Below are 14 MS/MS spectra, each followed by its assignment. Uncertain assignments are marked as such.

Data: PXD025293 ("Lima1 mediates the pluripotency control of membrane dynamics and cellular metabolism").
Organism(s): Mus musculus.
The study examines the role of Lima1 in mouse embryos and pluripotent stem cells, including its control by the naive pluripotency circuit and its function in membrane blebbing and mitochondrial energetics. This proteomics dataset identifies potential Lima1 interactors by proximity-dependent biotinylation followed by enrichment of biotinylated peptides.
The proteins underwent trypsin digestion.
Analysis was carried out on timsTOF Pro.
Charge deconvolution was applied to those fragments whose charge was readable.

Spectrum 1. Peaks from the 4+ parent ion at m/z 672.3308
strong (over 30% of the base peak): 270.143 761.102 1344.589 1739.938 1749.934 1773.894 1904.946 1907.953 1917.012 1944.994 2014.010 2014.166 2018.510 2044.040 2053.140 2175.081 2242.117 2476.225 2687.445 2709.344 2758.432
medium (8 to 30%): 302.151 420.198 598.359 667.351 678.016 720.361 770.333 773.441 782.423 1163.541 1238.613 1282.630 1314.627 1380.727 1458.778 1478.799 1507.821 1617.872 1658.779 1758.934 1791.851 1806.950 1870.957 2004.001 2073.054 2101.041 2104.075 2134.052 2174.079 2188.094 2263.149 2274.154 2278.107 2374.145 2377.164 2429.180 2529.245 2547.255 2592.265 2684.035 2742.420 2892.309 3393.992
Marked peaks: none made
Sequence: unidentified

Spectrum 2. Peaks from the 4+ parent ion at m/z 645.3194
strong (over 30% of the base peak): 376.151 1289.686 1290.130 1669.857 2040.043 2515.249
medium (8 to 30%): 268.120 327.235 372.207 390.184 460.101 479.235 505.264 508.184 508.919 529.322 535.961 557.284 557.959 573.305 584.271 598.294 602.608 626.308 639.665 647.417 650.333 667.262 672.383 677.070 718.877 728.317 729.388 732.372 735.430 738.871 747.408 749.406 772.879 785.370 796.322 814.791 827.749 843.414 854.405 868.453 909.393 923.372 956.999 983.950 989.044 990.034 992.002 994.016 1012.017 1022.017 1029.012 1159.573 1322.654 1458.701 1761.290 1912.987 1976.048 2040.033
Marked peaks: none made
Sequence: no reliable match

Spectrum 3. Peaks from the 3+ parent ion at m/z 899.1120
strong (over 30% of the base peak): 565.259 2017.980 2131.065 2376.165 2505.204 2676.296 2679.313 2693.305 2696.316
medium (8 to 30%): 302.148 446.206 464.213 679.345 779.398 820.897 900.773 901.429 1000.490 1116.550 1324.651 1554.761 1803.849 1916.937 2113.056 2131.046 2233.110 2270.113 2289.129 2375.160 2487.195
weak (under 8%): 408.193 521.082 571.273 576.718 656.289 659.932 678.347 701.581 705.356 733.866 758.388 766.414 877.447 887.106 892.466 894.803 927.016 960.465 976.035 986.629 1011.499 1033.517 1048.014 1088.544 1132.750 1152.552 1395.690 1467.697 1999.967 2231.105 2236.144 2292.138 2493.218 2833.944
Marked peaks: none made
Sequence: unknown

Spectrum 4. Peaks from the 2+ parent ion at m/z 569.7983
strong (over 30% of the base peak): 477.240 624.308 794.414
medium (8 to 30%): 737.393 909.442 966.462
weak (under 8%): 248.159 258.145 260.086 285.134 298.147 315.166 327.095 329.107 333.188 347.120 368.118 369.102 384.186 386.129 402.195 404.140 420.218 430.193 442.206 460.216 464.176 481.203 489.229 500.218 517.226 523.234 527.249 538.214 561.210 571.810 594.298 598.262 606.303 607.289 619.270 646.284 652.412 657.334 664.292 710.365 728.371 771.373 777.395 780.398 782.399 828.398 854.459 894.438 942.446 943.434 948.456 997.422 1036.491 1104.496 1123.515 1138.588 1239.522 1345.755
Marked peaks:
* 248.159 = y2
* 854.459 = y8
* 285.134 = b2
* 657.334 = b6
* 728.371 = b7
* 710.365 = b7-18
* 1138.588 = prec
Sequence: HFSATLAYTK (confidence 50%)

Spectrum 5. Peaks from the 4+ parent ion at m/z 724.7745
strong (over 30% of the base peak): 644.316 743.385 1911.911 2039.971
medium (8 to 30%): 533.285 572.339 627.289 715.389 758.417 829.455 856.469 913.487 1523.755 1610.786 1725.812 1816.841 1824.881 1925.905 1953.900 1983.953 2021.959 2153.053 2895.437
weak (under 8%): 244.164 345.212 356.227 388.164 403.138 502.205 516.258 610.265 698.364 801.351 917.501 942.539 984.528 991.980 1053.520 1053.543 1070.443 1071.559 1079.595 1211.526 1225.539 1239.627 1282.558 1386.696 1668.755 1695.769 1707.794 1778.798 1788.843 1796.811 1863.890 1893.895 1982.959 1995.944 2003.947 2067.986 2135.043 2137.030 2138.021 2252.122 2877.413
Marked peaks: none made
Sequence: unknown

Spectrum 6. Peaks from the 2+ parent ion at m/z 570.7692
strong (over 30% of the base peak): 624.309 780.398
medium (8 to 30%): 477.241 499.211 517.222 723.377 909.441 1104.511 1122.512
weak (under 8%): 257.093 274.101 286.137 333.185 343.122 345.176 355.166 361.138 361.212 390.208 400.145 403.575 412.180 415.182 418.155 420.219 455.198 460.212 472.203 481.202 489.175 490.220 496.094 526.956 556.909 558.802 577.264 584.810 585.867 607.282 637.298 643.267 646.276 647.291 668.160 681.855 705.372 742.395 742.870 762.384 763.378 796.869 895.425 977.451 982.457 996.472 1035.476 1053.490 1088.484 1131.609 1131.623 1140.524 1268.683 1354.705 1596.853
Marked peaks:
* 723.377 = y6
* 780.398 = y7
* 996.472 = y9
* 1053.490 = y10
* 274.101 = b3
* 361.138 = b4
* 418.155 = b5
* 705.372 = y6-18
* 762.384 = y7-18
* 763.378 = y7-17
* 490.220 = y9-17^2
* 1035.476 = y10-18
* 343.122 = b4-18
* 400.145 = b5-18
* 1140.524 = prec
Sequence: SGESGHPSQVR (confidence 35%); alternatively SGESGPHSQVR (confidence 5%)
The peaks leave doubt about the order of one residue pair.

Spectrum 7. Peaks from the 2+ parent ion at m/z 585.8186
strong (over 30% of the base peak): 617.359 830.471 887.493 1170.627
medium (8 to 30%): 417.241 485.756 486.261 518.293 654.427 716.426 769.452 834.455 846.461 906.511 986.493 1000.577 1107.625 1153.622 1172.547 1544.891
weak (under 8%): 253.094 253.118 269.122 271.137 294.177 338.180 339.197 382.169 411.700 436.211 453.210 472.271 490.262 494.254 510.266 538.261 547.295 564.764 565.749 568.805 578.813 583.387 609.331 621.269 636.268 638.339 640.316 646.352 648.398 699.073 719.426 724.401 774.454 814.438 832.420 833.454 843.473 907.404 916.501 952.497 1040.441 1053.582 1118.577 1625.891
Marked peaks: none made
Sequence: unassigned

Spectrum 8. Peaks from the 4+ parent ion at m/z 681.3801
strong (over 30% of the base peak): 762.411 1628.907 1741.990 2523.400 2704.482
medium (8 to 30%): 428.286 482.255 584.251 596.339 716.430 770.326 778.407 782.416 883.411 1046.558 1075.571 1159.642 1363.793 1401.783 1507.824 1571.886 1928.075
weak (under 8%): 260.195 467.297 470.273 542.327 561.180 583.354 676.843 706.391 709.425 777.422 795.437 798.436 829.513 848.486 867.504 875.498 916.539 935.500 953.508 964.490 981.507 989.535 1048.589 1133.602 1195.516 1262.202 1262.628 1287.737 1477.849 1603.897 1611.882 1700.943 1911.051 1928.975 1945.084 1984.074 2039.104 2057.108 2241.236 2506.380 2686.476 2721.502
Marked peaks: none made
Sequence: no reliable match

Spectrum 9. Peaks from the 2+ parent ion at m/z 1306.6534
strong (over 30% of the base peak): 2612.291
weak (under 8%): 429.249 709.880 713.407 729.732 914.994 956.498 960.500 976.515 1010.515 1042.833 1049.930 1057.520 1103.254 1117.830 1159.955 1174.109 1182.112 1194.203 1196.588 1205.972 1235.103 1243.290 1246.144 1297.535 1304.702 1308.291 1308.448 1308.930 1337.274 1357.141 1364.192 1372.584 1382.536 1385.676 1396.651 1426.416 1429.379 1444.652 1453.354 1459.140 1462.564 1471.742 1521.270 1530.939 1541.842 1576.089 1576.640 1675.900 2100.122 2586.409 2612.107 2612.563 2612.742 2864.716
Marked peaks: none made
Sequence: no reliable match

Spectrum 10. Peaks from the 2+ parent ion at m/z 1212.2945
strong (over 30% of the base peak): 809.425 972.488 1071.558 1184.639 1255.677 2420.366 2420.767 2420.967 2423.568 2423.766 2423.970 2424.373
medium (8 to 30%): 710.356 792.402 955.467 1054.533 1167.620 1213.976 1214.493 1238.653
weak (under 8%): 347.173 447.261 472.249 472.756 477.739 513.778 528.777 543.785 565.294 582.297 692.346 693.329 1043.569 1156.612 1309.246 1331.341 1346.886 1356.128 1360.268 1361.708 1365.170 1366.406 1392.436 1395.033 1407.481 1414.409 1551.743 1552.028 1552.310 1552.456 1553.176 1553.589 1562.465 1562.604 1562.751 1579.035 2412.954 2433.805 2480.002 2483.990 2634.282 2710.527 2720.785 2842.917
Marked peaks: none made
Sequence: not identified

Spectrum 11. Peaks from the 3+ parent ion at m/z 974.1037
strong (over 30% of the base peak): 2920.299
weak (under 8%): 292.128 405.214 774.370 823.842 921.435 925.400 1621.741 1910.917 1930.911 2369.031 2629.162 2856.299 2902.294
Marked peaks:
* 2369.031 = y20
* 2629.162 = y22
* 292.128 = b2
* 405.214 = b3
* 2920.299 = prec
Sequence: YQLFAFISHM[Oxidation]GTSTM[Oxidation]C[Carbamidomethyl]GHYVC[Carbamidomethyl]HIK (confidence 60%)

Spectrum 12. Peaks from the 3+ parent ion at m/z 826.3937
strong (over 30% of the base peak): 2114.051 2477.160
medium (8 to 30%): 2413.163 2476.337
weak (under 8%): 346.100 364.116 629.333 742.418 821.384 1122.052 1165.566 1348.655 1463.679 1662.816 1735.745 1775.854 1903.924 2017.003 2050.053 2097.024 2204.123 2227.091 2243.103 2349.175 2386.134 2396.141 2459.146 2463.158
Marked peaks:
* 629.333 = y6
* 742.418 = y7
* 1348.655 = y12
* 1463.679 = y13
* 1775.854 = y16
* 1903.924 = y17
* 2017.003 = y18
* 2114.051 = y19
* 2243.103 = y20
* 1122.052 = y20^2
* 1165.566 = y21^2
* 364.116 = b3
* 1735.745 = b15
* 2050.053 = y19-64
* 2097.024 = y19-17
* 2477.160 = prec
Sequence: M[Oxidation]SEPLQNVVDHM[Oxidation]ANHLGVSPNR (confidence 90%)
Mods: oxidation on M1 and oxidation on M12
Formula: C102H165N33O35S2
Theoretical neutral mass: 2476.1587 Da
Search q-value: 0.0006
Protein: NFATC2-interacting protein (Nfatc2ip, O09130)
Location: 275-296

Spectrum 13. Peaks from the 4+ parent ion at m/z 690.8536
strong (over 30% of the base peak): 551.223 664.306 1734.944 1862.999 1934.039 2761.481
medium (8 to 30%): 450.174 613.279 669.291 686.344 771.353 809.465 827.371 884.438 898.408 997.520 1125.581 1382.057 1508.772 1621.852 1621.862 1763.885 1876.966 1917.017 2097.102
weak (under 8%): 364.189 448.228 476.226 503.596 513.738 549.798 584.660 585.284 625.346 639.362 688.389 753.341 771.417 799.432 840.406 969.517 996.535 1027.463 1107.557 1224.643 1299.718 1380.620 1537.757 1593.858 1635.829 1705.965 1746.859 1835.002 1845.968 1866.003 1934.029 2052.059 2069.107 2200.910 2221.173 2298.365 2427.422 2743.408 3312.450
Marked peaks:
* 450.174 = y3
* 551.223 = y4
* 664.306 = y5
* 827.371 = y6
* 898.408 = y7
* 513.738 = y8^2
* 1635.829 = y13
* 1763.885 = y14
* 1876.966 = y15
* 476.226 = b4
* 613.279 = b5
* 771.353 = b7
* 884.438 = b8
* 997.520 = b9
* 1125.581 = b10
* 1224.643 = b11
* 1508.772 = b13
* 503.596 = b13^3
* 1621.862 = b14
* 1734.944 = b15
* 1862.999 = b16
* 1934.039 = b17
* 2097.102 = b18
* 1746.859 = y14-17
* 753.341 = b7-18
* 1107.557 = b10-18
* 1845.968 = b16-17
* 1917.017 = b17-17
* 448.228 = a4
* 585.284 = a5
* 1593.858 = a14
* 1835.002 = a16
* 2069.107 = a18
Sequence: [Gln->pyro-Glu]-QNHIHGTLLQVFHLLQAYITDC[Carbamidomethyl]R (confidence 99%)
Mods: cyclisation to pyroglutamate on the N-terminus and carbamidomethylation on C22
Formula: C124H190N36O34S
Theoretical neutral mass: 2759.3966 Da
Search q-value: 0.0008
Protein: tRNA (32-2'-O)-methyltransferase regulator THADA (Thada, A8C756)
Location: 1391-1413

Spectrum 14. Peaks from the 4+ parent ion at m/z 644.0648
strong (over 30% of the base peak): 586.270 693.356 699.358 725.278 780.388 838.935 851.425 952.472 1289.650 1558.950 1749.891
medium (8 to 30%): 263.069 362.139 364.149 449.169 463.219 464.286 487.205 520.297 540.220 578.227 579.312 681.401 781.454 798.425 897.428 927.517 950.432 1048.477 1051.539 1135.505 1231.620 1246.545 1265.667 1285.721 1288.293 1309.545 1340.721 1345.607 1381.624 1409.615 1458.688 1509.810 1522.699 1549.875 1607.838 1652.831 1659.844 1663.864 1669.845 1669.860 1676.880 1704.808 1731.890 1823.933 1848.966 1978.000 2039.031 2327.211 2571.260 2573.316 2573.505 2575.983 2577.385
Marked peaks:
* 464.286 = y4
* 579.312 = y5
* 693.356 = y6
* 780.388 = y7
* 851.425 = y8
* 952.472 = y9
* 1051.539 = y10
* 1652.831 = y15
* 1749.891 = y16
* 1848.966 = y17
* 1978.000 = y18
* 263.069 = b2
* 362.139 = b3
* 449.169 = b4
* 725.278 = b6
* 1409.615 = b12
* 1522.699 = b13
* 897.428 = b16^2
* 1731.890 = y16-18
* 578.227 = b5-18
* 1246.545 = b11-64
* 1345.607 = b12-64
* 1704.808 = b15-18
* 1381.624 = a12
* 364.149 = int SFE
* 463.219 = int VSFE
* 487.205 = int PDHH
* 586.270 = int PDHHV
* 699.358 = int PDHHVL
Sequence: DM[Oxidation]VSFEVPDHHVLVTASNDGFIK (confidence 99%)
Mods: oxidation on M2
Formula: C114H173N29O37S
Theoretical neutral mass: 2572.2268 Da
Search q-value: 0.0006
Protein: p21-activated protein kinase-interacting protein 1 (Pak1ip1, Q9DCE5)
Location: 250-272